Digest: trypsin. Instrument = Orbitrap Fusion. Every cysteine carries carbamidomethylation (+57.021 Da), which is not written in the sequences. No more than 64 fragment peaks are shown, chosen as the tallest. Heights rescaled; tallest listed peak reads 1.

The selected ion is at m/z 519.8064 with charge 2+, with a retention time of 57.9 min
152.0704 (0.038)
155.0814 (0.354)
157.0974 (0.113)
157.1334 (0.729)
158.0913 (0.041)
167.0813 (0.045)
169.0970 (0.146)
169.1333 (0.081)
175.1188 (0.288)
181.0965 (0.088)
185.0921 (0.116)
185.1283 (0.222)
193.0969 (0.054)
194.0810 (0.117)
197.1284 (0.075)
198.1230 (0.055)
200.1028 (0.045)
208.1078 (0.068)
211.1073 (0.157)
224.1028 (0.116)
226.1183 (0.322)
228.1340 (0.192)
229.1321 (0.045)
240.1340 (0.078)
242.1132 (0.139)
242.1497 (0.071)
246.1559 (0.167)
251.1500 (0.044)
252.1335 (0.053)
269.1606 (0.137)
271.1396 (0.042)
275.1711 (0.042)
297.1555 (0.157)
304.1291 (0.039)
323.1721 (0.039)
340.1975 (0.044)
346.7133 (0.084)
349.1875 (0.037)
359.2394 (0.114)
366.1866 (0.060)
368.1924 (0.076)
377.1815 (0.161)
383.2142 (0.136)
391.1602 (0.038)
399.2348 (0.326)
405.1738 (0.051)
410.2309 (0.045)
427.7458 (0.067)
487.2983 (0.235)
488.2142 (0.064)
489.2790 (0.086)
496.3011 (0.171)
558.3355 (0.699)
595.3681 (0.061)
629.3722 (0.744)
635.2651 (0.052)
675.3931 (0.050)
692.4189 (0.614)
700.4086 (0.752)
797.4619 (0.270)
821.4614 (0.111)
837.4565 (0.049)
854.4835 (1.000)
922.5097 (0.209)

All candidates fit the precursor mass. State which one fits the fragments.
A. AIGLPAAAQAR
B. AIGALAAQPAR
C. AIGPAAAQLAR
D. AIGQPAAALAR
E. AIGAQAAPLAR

C
b and y ions matched to peaks: 8 for A, 8 for B, 13 for C, 9 for D and 9 for E.

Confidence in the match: firm
Marked peaks:
854.48,y9
700.41,y7
629.37,y6
157.13,a2
558.34,y5
155.08,internal GP
399.23,y8++
226.12,internal GPA
175.12,y1
797.46,y8
487.30,y4
185.13,b2
246.16,y2
297.16,internal GPAA
169.10,internal PA
359.24,y3
240.13,internal PAA
242.15,b3
427.75,y9++
837.46,y9-NH3
229.13,y2-NH3
200.10,internal AQ
271.14,internal AAQ
158.09,y1-NH3
Likely co-fragmented peptide: VQPSGYTEPVLHAR, 3+, precursor 518.61. Ions: b2 228.13, y3 383.21, y4 496.30, y5 595.37, y6 692.42, y7 821.46, y8 922.51